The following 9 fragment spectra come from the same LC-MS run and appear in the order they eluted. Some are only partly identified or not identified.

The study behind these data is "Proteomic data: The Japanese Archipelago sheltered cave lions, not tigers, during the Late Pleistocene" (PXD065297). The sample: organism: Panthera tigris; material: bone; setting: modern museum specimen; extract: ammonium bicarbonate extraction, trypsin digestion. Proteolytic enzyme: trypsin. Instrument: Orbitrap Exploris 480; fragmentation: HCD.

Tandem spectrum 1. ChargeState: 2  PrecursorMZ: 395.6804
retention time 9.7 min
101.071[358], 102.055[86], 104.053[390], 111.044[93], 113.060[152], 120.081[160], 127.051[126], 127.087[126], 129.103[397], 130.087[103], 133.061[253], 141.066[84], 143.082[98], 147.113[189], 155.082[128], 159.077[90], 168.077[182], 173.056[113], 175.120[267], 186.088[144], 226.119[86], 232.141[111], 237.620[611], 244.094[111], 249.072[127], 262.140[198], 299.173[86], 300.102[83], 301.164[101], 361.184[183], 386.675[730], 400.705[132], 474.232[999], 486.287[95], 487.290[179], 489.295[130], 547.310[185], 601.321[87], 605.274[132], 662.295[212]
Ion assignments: 101.071 (a1); 102.055 (immonium E); 104.053 (immonium M); 168.077 (b2-H2O); 175.120 (y1); 186.088 (b2); 237.620 (y4²⁺); 300.102 (b3-NH3); 361.184 (y3); 386.675 (precursor-H2O²⁺); 474.232 (y4); 605.274 (y5); 662.295 (y6)
Interpretation: QGMP(ox)GER
Assignment confidence: fairly confident

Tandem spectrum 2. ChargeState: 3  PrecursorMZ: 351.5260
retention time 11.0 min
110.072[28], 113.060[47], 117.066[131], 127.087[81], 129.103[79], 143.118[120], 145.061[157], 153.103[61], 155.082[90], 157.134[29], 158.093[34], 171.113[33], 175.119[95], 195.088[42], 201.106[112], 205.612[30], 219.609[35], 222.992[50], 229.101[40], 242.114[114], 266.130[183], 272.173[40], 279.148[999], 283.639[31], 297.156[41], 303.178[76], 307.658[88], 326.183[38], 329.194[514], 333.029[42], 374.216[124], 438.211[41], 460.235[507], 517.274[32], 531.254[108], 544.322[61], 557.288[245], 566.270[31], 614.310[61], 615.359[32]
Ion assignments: 110.072 (immonium H); 158.093 (y1-NH3); 175.119 (y1); 219.609 (b4²⁺); 283.639 (b6²⁺); 303.178 (y3); 374.216 (y4); 438.211 (b4); 544.322 (y6); 566.270 (b6); 615.359 (y7)
Interpretation: DKGHAGLAGAR
Assignment confidence: fairly confident

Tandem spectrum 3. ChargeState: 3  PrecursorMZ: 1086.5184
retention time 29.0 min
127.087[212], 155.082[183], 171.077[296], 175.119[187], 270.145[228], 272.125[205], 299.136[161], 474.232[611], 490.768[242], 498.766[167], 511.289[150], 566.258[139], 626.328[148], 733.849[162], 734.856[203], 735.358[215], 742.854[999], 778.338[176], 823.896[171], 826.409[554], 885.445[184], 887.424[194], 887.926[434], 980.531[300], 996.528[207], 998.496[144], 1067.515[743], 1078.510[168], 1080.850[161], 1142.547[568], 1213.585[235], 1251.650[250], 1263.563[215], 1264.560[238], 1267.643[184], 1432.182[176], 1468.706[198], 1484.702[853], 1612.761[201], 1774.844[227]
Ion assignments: 127.087 (a2); 155.082 (b2); 171.077 (int. P(ox)G); 175.119 (y1); 270.145 (int. P(ox)GV); 272.125 (int. P(ox)GT); 299.136 (b4); 474.232 (y4); 511.289 (int. P(ox)GVLGA); 566.258 (b7); 626.328 (y6-H2O); 733.849 (y16-H2O²⁺); 742.854 (y16²⁺); 778.338 (b9); 885.445 (y9); 887.424 (b20²⁺); 1067.515 (y11-H2O); 1078.510 (b25-NH3²⁺); 1080.850 (precursor-NH3³⁺); 1142.547 (y12); 1213.585 (y13); 1263.563 (b14); 1264.560 (b14 isotope); 1484.702 (y16); 1612.761 (y18)
Interpretation: GPSGPP(ox)GPDGNKGEP(ox)GVLGAP(ox)GTAGP(ox)SGPSGLP(ox)GER
Assignment confidence: doubtful

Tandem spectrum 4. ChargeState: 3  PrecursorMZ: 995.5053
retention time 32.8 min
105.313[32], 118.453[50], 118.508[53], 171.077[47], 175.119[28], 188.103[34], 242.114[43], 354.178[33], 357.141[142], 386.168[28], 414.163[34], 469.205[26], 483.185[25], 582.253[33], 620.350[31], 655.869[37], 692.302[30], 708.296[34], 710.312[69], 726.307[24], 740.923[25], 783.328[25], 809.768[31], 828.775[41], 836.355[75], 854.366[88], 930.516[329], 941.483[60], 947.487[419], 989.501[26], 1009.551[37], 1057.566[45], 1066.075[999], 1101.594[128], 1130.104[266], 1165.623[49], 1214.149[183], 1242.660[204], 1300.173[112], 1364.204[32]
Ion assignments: 171.077 (int. P(ox)G); 175.119 (y1); 242.114 (int. P(ox)GA); 357.141 (int. P(ox)GAD); 386.168 (b5); 414.163 (int. P(ox)GADG); 483.185 (b6-H2O); 620.350 (y12²⁺); 655.869 (y13²⁺); 708.296 (b9-H2O); 726.307 (b9); 740.923 (y15²⁺); 783.328 (b10); 836.355 (b11-H2O); 854.366 (b11); 930.516 (y19²⁺); 947.487 (y31³⁺); 989.501 (precursor-H2O³⁺); 1009.551 (y21²⁺); 1057.566 (y22-NH3²⁺); 1066.075 (y22²⁺); 1101.594 (y23²⁺); 1130.104 (y24²⁺); 1165.623 (y25²⁺); 1214.149 (y26²⁺); 1242.660 (y27²⁺); 1300.173 (y28²⁺); 1364.204 (y30²⁺)
Interpretation: GSP(ox)GADGPAGAP(ox)GTPGPQGIAGQRGVVGLP(ox)GQR
Assignment confidence: doubtful

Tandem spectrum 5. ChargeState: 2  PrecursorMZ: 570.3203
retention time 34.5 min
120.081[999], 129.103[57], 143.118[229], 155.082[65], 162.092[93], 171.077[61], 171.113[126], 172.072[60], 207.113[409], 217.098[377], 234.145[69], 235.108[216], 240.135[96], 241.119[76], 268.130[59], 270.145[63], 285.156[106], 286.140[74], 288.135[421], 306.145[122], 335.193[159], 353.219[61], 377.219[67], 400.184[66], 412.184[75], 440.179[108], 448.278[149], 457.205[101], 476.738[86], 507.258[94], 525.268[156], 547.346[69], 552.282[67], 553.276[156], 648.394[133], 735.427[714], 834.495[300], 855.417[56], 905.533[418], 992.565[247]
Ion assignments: 120.081 (immonium F); 129.103 (y1-H2O); 143.118 (int. AV-CO); 171.113 (int. AV); 207.113 (a2); 217.098 (b2-H2O); 234.145 (y2); 235.108 (b2); 288.135 (b3-H2O); 306.145 (b3); 335.193 (y3); 448.278 (y4); 547.346 (y5); 648.394 (y6); 735.427 (y7); 834.495 (y8); 905.533 (y9); 992.565 (y10)
Interpretation: FSAVSTVLTSK
Assignment confidence: confident

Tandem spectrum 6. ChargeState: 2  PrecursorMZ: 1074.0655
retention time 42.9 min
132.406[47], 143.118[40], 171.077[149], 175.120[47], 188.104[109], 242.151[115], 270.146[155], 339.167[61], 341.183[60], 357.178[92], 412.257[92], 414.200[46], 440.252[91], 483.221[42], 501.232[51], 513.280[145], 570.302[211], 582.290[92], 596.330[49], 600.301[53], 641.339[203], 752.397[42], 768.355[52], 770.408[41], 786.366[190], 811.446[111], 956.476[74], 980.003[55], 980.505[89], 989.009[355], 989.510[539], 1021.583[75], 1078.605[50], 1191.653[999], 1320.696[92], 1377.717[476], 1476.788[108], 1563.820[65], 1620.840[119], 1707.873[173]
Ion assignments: 143.118 (a2); 171.077 (int. P(ox)G); 175.120 (y1); 242.151 (int. GIA); 270.146 (int. P(ox)GV); 339.167 (int. AGPP(ox)); 341.183 (b4); 357.178 (int. P(ox)GVS); 412.257 (a5); 414.200 (int. P(ox)GVSG); 440.252 (b5); 501.232 (int. P(ox)GVSGS); 513.280 (y5); 570.302 (y6); 596.330 (y13²⁺); 641.339 (y7); 752.397 (b9-H2O); 770.408 (b9); 811.446 (y9); 956.476 (b11); 980.003 (y22-H2O²⁺); 980.505 (y22-NH3²⁺); 989.009 (y22²⁺); 989.510 (y22²⁺ isotope); 1021.583 (y11); 1078.605 (y12); 1191.653 (y13); 1320.696 (y14); 1377.717 (y15); 1476.788 (y16); 1563.820 (y17); 1620.840 (y18); 1707.873 (y19)
Interpretation: GLP(ox)GVSGSVGEP(ox)GPLGIAGPP(ox)GAR
Assignment confidence: leaning

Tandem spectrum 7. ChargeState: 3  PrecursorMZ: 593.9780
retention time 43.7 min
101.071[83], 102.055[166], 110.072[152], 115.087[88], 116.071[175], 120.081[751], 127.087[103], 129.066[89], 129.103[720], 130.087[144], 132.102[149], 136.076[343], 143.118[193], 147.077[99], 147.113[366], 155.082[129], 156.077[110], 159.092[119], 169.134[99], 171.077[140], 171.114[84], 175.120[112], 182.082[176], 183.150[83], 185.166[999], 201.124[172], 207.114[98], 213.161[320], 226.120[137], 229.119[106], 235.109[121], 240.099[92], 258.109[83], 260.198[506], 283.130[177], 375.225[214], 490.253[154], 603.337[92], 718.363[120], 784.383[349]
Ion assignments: 120.081 (immonium F); 129.103 (y1-H2O); 130.087 (y1-NH3); 143.118 (int. GL-CO); 147.113 (y1); 171.114 (int. GL); 185.166 (a2); 201.124 (int. LN(deam)-CO); 207.114 (int. SF-CO); 213.161 (b2); 229.119 (int. LN(deam)); 235.109 (int. SF); 260.198 (y2); 375.225 (y3); 490.253 (y4); 603.337 (y5); 718.363 (y6); 784.383 (y14²⁺)
Interpretation: VLN(deam)SFSDGLKN(deam)IDDLK
Assignment confidence: leaning
Other possibilities: VLNSFSDGLKN(deam)IDDLK isolated at M+1 (doubtful)
Either deamidation, or the instrument picked a heavier isotope.

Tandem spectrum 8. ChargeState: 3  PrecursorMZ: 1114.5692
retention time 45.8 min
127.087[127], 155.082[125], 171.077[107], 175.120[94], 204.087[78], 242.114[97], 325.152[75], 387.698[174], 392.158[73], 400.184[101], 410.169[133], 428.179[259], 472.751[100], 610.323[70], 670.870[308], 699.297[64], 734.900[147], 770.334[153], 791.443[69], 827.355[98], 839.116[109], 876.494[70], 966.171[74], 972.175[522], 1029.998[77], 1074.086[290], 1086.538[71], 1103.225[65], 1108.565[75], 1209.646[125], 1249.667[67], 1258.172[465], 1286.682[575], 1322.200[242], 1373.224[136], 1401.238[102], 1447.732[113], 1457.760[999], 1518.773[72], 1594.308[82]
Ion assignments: 127.087 (a2); 155.082 (b2); 171.077 (int. P(ox)G); 175.120 (y1); 242.114 (b3); 325.152 (int. GPP(ox)G); 387.698 (y7²⁺); 400.184 (a5); 410.169 (b5-H2O); 428.179 (b5); 472.751 (y9²⁺); 670.870 (y13²⁺); 699.297 (b8); 734.900 (y15²⁺); 770.334 (b9); 791.443 (y16²⁺); 827.355 (b10); 876.494 (y18²⁺); 1074.086 (y22²⁺); 1108.565 (precursor-H2O³⁺); 1209.646 (y25²⁺); 1249.667 (y26-NH3²⁺); 1258.172 (y26²⁺); 1286.682 (y27²⁺); 1322.200 (y28²⁺); 1401.238 (y30²⁺); 1457.760 (y31²⁺); 1594.308 (y34²⁺)
Interpretation: GPSGEP(ox)GTAGPP(ox)GTP(ox)GPQGLLGAP(ox)GILGLP(ox)GSRGER
Assignment confidence: doubtful

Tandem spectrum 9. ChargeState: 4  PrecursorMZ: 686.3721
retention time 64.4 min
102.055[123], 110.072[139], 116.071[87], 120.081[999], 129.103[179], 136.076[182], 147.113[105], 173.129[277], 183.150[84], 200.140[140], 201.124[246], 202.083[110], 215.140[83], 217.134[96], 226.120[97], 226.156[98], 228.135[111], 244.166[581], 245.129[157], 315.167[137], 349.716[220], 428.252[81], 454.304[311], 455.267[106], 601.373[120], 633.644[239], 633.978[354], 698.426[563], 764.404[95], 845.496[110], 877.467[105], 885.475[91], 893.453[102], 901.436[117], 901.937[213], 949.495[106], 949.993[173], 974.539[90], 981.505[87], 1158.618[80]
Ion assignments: 102.055 (immonium E); 110.072 (immonium H); 120.081 (immonium F); 129.103 (y1-H2O); 147.113 (y1); 173.129 (a2); 200.140 (int. NL-CO); 201.124 (b2); 202.083 (int. SN); 217.134 (int. FP-CO); 226.156 (y2-H2O); 228.135 (int. NL); 244.166 (y2); 245.129 (int. FP); 315.167 (b3); 349.716 (y6²⁺); 428.252 (b4); 454.304 (y4); 455.267 (int. PFPL); 601.373 (y5); 698.426 (y6); 845.496 (y7); 949.495 (b16²⁺); 949.993 (b16²⁺ isotope); 974.539 (y8)
Interpretation: LSNLLQLHLQHNN(deam)LEEFPFPLPK
Assignment confidence: doubtful
Other possibilities: LSNLLQLHLQHN(deam)NLEEFPFPLPK (doubtful); LSNLLQ(deam)LHLQHNNLEEFPFPLPK (doubtful); LSNLLQLHLQ(deam)HNNLEEFPFPLPK (doubtful)
Too few site-determining ions to place the modification firmly.